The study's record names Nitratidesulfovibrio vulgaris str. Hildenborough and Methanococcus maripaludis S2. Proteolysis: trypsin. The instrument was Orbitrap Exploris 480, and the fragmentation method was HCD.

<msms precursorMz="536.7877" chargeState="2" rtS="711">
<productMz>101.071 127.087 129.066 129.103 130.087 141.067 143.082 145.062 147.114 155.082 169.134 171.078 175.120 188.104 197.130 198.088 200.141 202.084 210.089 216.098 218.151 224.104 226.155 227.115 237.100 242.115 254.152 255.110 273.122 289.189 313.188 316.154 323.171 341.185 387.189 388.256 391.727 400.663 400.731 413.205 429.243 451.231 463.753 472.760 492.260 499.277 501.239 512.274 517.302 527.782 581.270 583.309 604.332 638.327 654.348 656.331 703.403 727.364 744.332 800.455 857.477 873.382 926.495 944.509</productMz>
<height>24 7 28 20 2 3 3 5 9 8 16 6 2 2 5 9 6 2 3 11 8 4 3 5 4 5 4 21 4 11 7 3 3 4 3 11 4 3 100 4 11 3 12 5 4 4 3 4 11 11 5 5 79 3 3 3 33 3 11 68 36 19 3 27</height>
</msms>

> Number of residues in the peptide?
The peptide is 12 residues long.

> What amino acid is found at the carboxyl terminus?
It is lysine (K).

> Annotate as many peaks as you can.
y1 at 147.114 | y2 at 218.151 | y3 at 289.189 | y4 at 388.256 | y5 at 517.302 | y6 at 604.332 | y7 at 703.403 | y8 at 800.455 | y8^2 at 400.731 | y9 at 857.477 | y9^2 at 429.243 | y10 at 944.509 | y10^2 at 472.760 | b2 at 129.066 | b3 at 216.098 | b4 at 273.122 | y1-H2O at 129.103 | y1-NH3 at 130.087 | y2-H2O at 200.141 | y8-H2O^2 at 391.727 | y10-H2O at 926.495 | y10-H2O^2 at 463.753 | y11-H2O^2 at 499.277 | b3-H2O at 198.088 | b4-H2O at 255.110 | b6-H2O at 451.231 | a2 at 101.071 | a3 at 188.104 | precursor-H2O^2 at 527.782 | int(GP-CO) at 127.087 | int(AA) at 143.082 | int(SG) at 145.062 | int(GP) at 155.082 | int(PV-CO) at 169.134 | int(PV) at 197.130 | int(SGP-H2O) at 224.104 | int(SGP) at 242.115 | int(GPV) at 254.152 | int(VSE) at 316.154 | int(SGPV) at 341.185 | int(SEVA) at 387.189 | int(PVSE) at 413.205 | int(PVSEV) at 512.274 | int(PVSEVA) at 583.309

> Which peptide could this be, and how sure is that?
GASGPVSEVAAK
Probability: 0.99
Alternatives: none

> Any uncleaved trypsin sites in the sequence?
No missed cleavages.

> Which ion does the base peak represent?
Identity of m/z 400.731: y8^2 - the last 8 residues (PVSEVAAK), charge 2+.

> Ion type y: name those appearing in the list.
y1, y2, y3, y4, y5, y6, y7, y8, y9 and y10.